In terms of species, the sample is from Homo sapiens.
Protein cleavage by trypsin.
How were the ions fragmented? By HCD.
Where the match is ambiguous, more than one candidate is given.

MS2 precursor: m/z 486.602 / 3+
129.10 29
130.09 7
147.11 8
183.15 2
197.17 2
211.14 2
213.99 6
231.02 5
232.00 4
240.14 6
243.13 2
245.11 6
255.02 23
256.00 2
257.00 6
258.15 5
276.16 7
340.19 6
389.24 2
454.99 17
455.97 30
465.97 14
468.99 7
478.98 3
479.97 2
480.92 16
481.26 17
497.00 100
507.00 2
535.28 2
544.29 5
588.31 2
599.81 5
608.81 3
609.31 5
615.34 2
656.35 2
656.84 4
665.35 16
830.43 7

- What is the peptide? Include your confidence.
  KLEEKSQEPLEK
Estimated confidence: 0.99
Close rivals: n/a

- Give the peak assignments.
  y1+ +K (147.11) | y2+ +E (276.16) | y3+ +L (389.24) | y5+ +EP (615.34) | y7+ +SQ (830.43) | y9++ +EK (544.29) | y10++ +E (608.81) | y11++ +L (665.35) | b9++ (535.28) | b11++ +LE (656.35) | y1-H2O+ (129.10) | y1-NH3+ (130.09) | y2-H2O+ (258.15) | y10-H2O++ (599.81) | y11-NH3++ (656.84) | precursor-NH3+++ (480.92) | internal EPL (340.19) | precursor-NH3+++ iso1 (481.26)

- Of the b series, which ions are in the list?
  b9 and b11.

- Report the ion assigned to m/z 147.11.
  The identity of the m/z 147.11 peak is y1+: the last residue (K), charge 1+.

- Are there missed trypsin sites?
  Yes: after K1 and K5 (2 in all).